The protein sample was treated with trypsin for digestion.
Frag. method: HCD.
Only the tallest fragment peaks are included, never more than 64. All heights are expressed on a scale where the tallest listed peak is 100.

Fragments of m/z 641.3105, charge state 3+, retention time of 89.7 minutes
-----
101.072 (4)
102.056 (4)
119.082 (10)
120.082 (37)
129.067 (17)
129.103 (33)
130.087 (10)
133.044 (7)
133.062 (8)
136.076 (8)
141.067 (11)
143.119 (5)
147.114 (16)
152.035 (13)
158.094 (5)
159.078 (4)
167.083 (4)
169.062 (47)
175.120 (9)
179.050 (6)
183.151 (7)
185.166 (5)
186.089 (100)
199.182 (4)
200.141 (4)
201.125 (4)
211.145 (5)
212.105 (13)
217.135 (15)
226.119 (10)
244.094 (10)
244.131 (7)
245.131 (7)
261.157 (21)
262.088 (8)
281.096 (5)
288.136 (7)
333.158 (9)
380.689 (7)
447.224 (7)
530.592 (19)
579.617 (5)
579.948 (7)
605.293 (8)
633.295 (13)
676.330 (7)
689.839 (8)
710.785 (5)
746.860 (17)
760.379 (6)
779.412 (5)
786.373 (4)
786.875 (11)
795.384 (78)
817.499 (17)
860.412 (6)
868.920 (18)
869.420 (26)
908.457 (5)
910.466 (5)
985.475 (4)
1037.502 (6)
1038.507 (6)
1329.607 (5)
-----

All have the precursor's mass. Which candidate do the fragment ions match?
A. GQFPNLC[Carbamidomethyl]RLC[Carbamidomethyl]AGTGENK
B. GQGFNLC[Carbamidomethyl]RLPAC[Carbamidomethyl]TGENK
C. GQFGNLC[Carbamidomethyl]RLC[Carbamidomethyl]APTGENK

The peptide is GQFPNLC[Carbamidomethyl]RLC[Carbamidomethyl]AGTGENK (A).

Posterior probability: 0.99
Annotated peaks:
ion	m/z
b2	186.089
y14++	795.384
b2-NH3	169.062
F immonium	120.082
y1-H2O	129.103
y15++ isotope	869.420
y2	261.157
y14+++	530.592
y15++	868.920
y13++	746.860
internal-AG	129.067
y1	147.114
internal-FP-CO	217.135
internal-PN	212.105
y11++	633.295
internal-GT-H2O	141.067
y14-NH3++	786.875
y1-NH3	130.087
internal-EN	244.094
b3	333.158
y6	605.293
y12++	689.839
internal-FP	245.131
y2-NH3	244.131
y7	676.330
y4	447.224
C(cam) immonium	133.044
y15+++ isotope	579.948
y15-NH3++	860.412
y15+++	579.617
a2	158.094
Q immonium	101.072
internal-GT	159.078
y14-H2O++	786.373
E immonium	102.056